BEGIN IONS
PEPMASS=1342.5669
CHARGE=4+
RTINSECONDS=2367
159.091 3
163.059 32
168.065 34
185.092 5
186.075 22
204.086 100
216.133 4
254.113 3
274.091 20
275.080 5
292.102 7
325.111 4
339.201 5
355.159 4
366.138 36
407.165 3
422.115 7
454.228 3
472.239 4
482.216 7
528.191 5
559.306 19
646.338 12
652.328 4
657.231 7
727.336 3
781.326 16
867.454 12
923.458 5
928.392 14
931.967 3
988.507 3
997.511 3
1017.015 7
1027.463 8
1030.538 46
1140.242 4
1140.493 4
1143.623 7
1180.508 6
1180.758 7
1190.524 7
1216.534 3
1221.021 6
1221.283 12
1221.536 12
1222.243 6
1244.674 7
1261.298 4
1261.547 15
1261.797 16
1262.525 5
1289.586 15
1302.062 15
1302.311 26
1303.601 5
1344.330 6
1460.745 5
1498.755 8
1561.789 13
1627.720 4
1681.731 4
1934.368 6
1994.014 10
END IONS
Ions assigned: none made
Candidates, best first: no peptide assigned
Precursor neutral mass: 5366.238 Da

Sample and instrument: Proteolysis: trypsin. Fragmentation = HCD.